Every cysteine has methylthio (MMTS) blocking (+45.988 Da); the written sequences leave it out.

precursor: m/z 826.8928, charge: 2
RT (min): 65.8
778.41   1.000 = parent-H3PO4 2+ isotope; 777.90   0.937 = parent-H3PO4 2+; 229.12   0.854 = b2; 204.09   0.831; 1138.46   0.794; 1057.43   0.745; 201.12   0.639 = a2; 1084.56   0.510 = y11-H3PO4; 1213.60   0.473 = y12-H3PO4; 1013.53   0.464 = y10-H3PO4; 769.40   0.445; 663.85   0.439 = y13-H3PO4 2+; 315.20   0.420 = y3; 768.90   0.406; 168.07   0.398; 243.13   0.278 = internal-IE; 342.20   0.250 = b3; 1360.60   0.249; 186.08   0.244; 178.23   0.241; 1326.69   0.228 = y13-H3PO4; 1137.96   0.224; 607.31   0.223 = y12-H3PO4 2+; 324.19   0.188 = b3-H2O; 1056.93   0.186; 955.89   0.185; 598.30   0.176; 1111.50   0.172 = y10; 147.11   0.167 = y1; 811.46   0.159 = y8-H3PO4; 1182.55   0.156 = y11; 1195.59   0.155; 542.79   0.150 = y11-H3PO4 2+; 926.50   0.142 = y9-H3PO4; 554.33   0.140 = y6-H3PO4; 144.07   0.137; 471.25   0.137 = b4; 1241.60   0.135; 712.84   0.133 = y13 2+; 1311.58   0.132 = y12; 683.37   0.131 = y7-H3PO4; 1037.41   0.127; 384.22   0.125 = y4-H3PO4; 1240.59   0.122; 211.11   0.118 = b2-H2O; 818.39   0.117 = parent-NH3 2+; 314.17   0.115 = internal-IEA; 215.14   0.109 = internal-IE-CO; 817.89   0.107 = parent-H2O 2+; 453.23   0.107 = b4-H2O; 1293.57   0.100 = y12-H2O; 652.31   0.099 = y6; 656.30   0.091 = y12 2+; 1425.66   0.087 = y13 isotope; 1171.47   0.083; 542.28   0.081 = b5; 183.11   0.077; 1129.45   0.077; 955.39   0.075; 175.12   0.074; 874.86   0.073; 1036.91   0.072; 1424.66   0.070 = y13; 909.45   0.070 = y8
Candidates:
1. EVIEASDKEGLS(ph)PAK | secure, 98%
Chemical formula: C67H114N17O29P; Calculated monoisotopic mass: 1651.7706 Da; Error: +0.3 ppm; Share of listed intensity explained: 61%; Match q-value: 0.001; Observed mass: 1651.771 Da

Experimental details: Sampled organism(s): Mus musculus. Sample details: strain: TSGFP trophoblast stem cell line; material: trophoblast stem cells; genotype: Tbl1x-3xFlag overexpression; treatment: PD0325901; dose: 3 µM; extract: anti-FLAG co-immunoprecipitation of nuclear extract, on-bead digest; method: Orbitrap Fusion Lumos. Digestion protease: trypsin. Fragmentation mode: HCD.